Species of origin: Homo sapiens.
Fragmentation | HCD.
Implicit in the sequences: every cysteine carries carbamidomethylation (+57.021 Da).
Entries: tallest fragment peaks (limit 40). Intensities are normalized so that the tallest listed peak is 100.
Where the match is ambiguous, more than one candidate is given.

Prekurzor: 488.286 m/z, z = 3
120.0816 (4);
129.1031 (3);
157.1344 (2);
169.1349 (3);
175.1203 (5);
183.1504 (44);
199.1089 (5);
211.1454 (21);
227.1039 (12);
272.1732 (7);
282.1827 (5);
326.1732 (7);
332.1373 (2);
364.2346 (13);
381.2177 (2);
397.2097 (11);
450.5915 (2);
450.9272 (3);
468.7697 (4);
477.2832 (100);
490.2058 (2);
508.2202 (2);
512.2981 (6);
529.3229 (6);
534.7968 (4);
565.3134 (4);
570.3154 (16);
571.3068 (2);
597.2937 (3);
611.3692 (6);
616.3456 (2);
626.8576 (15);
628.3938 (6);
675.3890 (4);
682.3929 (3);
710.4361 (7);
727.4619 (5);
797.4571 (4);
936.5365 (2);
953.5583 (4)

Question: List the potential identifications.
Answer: LPLADPEVVTRPR
ID confidence: confident, 99%

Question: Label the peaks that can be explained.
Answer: y1 at 175.1203 | y2 at 272.1732 | y4 at 529.3229 | y5 at 628.3938 | y6 at 727.4619 | y6(2+) at 364.2346 | y8 at 953.5583 | y8(2+) at 477.2832 | y9(2+) at 534.7968 | y10(2+) at 570.3154 | y11(2+) at 626.8576 | y12(2+) at 675.3890 | y12(3+) at 450.5915 | b2 at 211.1454 | y4-NH3 at 512.2981 | y5-NH3 at 611.3692 | y6-NH3 at 710.4361 | y8-NH3 at 936.5365 | y8-NH3(2+) at 468.7697 | a2 at 183.1504 | int PE-CO at 199.1089 | int PE at 227.1039 | int PLA at 282.1827 | int PEV at 326.1732 | int PLAD at 397.2097 | int PEVVTR at 682.3929 | y12(3+) isotope at 450.9272